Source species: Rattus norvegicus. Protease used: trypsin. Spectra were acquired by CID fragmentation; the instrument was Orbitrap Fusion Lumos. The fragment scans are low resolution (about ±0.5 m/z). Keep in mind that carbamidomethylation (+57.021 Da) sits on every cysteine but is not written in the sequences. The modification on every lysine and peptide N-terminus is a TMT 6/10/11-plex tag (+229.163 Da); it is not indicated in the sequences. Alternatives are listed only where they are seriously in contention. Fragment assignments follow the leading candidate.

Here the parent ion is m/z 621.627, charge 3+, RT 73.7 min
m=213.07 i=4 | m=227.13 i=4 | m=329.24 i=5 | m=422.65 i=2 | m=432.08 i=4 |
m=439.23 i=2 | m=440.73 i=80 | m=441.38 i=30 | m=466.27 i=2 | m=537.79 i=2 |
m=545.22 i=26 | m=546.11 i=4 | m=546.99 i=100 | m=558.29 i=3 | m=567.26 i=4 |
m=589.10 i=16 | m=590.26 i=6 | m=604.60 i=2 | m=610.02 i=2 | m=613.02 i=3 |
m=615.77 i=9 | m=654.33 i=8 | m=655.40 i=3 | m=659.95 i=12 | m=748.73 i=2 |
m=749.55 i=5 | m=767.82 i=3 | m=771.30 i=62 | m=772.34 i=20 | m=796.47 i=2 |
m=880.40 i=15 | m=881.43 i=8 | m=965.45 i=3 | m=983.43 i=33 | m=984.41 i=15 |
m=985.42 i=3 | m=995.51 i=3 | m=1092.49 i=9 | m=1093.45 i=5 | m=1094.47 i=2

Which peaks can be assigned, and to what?
329.24  y3 +GPR
466.27  y4 +H
567.26  y5 +T
654.33  y6 +S
880.40  y8 +PE
440.73  y8++
995.51  y9 +D
1092.49  y10 +P
546.99  y10++
659.95  y12++ +PE
545.22  b3 +DAE
771.30  b5 +PE
983.43  b7 +PD
767.82  b12++
537.79  y10-H2O++
965.45  b7-H2O
615.77  precursor-H2O+++
546.11  b3 isotope
655.40  y6 isotope
772.34  b5 isotope
881.43  y8 isotope
984.41  b7 isotope
1093.45  y10 isotope

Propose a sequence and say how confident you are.
DAEPEPDPESTHGPR
P(correct): 99%

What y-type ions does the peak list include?
y3, y4, y5, y6, y8, y9, y10 and y12.

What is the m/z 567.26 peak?
Peak m/z 567.26 -> y5: the last 5 residues (THGPR), charge 1+.

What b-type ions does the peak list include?
b3, b5, b7 and b12.